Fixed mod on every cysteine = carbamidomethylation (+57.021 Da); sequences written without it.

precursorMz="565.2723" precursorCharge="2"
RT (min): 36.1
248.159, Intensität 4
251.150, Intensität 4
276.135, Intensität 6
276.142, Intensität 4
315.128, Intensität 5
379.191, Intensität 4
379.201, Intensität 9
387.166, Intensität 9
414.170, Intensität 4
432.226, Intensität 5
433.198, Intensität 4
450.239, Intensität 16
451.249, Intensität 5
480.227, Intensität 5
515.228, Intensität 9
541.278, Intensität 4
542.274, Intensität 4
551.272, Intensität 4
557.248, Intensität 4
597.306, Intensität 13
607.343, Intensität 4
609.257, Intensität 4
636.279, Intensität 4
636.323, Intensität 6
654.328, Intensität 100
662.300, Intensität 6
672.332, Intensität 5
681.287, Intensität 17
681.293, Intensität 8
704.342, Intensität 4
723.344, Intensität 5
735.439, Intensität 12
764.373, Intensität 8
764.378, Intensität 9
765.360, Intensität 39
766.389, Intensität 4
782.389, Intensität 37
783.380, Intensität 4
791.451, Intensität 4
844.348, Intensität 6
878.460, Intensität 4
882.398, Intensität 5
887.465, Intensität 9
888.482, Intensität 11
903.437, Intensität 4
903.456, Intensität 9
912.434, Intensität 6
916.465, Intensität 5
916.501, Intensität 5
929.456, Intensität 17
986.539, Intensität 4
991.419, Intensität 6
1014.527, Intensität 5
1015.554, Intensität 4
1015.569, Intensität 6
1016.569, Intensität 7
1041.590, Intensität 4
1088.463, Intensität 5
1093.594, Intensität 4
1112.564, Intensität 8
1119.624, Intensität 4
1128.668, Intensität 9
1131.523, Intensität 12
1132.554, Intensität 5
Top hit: EAFQGFAMTK
Confidence in the match: very strong, 99%
Not ruled out: nothing close
Mods: none
Chemical formula: C51H76N12O15S
Calculated mass: 1128.5274 Da
Precursor error: +2.4 ppm
Bonds covered: 7 of 9
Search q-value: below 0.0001
Measured neutral mass: 1128.530 Da
Residues whose order the peaks leave open: E1-A2, T9-K10
Labelled peaks: {"248.159": "y2", "276.135": "int FQ", "379.201": "y3", "432.226": "y4-H2O", "450.239": "y4", "480.227": "int FQGF", "515.228": "b5-H2O", "597.306": "y5", "636.323": "y6-H2O", "654.328": "y6", "662.300": "b6-H2O", "764.378": "y7-H2O", "765.360": "y7-NH3", "782.389": "y7", "912.434": "y8-NH3", "929.456": "y8"}

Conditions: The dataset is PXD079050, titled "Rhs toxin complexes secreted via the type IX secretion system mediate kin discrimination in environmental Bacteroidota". Sample organism: Chryseobacterium nematophagum. Recorded for this sample: material: culture supernatant (secreted proteins); time: overnight culture; extract: TCA precipitation. Proteolytic enzyme: trypsin. Spectra were acquired on timsTOF HT.